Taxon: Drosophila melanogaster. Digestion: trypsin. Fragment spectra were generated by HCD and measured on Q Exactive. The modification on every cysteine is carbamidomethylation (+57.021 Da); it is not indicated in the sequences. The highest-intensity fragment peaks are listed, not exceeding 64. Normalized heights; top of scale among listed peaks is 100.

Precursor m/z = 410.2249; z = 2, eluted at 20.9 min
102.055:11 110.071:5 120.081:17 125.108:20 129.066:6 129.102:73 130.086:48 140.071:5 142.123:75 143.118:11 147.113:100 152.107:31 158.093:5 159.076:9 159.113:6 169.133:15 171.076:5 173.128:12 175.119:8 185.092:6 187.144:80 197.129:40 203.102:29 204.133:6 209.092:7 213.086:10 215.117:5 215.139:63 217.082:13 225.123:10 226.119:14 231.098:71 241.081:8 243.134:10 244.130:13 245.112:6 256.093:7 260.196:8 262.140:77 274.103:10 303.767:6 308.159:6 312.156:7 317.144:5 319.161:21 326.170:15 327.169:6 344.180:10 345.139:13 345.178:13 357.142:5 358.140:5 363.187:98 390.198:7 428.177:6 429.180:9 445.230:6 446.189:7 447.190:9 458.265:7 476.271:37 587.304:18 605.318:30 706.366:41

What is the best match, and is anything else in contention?
LTEITDK
Probability correct: 99%
Next best: none

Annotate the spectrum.
147.113 = y(1) | 262.140 = y(2) | 363.187 = y(3) | 476.271 = y(4) | 605.318 = y(5) | 706.366 = y(6) | 215.139 = b(2) | 344.180 = b(3) | 129.102 = y(1)-H2O | 130.086 = y(1)-NH3 | 244.130 = y(2)-H2O | 245.112 = y(2)-NH3 | 345.178 = y(3)-H2O | 458.265 = y(4)-H2O | 587.304 = y(5)-H2O | 197.129 = b(2)-H2O | 326.170 = b(3)-H2O | 187.144 = a(2) | 203.102 = int(TE-CO) | 213.086 = int(TE-H2O) | 217.082 = int(TD) | 225.123 = int(EI-H2O) | 231.098 = int(TE) | 243.134 = int(EI) | 445.230 = int(TEIT) | 102.055 = Imm-E

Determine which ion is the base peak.
Identity of m/z 147.113: y(1) - the last residue (K), charge 1+.

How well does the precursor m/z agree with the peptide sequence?
Calculation gives m/z 410.2266, hence an error of -4.0 ppm.